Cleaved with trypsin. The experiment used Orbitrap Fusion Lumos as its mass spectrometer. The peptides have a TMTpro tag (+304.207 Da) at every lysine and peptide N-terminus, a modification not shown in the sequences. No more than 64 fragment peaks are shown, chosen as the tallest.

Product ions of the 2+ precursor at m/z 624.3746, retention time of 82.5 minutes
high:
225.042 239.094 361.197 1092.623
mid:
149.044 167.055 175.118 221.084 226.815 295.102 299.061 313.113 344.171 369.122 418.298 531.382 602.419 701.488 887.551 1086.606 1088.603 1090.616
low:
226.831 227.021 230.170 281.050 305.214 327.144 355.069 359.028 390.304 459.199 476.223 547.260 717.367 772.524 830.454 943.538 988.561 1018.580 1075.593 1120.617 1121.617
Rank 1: LLAVADWR, high, 99%
Molecular formula: C52[13C]7H95N13[15N]2O14
Theoretical neutral mass: 1246.7358 Da
Precursor mass error: -1.0 ppm
Intensity explained: 41%
Backbone bonds with an ion: 7 of 7
Measured neutral mass: 1246.735 Da
Identified fragments:
175.12,y1
305.21,tag ion
344.17,y2-NH3
361.20,y2
390.30,a1
418.30,b1
459.20,y3-NH3
476.22,y3
531.38,b2
547.26,y4
602.42,b3
701.49,b4
717.37,y6
772.52,b5
830.45,y7
887.55,b6